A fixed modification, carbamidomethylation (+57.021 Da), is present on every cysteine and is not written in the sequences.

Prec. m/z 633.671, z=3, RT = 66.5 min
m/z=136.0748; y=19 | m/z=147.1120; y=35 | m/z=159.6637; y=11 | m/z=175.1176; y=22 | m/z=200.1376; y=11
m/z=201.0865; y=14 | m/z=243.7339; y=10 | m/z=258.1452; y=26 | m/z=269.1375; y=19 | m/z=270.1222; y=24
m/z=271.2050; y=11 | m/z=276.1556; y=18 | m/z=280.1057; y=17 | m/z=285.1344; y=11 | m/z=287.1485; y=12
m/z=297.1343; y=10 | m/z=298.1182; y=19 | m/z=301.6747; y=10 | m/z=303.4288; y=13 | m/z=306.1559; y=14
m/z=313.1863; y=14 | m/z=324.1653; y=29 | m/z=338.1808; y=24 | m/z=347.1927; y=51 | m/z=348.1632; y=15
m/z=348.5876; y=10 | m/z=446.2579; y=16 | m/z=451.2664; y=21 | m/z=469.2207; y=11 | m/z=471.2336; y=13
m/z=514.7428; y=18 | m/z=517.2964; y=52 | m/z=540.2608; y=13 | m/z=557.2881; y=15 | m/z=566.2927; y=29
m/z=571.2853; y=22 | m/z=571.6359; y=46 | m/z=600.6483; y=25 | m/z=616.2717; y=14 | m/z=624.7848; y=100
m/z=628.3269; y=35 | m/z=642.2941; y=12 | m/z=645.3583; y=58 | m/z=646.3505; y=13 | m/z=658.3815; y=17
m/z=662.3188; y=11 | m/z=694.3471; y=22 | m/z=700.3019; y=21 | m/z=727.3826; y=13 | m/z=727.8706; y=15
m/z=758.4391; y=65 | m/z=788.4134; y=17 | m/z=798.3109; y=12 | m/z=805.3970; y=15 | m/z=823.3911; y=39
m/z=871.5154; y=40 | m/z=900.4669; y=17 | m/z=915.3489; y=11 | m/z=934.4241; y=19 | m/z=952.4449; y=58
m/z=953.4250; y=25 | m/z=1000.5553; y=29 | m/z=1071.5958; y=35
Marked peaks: y1 (147.1120), y2 (276.1556), y3 (347.1927), y4 (446.2579), y5 (517.2964), y6 (645.3583), y7 (758.4391), y8 (871.5154), y9 (1000.5553), y10 (1071.5958), y14++ (788.4134), y15+++ (571.6359), y16++ (900.4669), y16+++ (600.6483), b3 (324.1653), b4 (471.2336), b6 (700.3019), b9++ (514.7428), b10++ (571.2853), b13++ (727.3826), y2-H2O (258.1452), y6-NH3 (628.3269), b3-H2O (306.1559), internal KA (200.1376), internal AE (201.0865), internal HF (285.1344), internal LQA (313.1863)
Assignment: VSHFNDKAELLQAVAEK
Confidence in the match: 0.99
Other contenders: none close
Modifications: none; Formula: C84H135N23O27; Theoretical neutral mass: 1897.9898 Da; Backbone bonds with an ion: 15 of 16; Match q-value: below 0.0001; Protein's organism: Bacillus atrophaeus; Measured neutral mass: 1897.991 Da; Residues whose order the peaks leave open: N5-D6
Another precursor seems to contribute: QWEEQDIYR (2+, m/z 633.79): y1 (175.1176), y2 (338.1808), y3 (451.2664), y4 (566.2927), y5 (694.3471), y6 (823.3911)

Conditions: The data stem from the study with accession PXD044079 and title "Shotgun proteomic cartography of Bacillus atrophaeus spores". The sample under study is from Bacillus atrophaeus ATCC 9372. Experimental condition: strain: ATCC 9372; material: spores; extract: SDS-PAGE single band, trypsin digest. The enzyme used for digestion was trypsin. The instrument used was Q Exactive HF.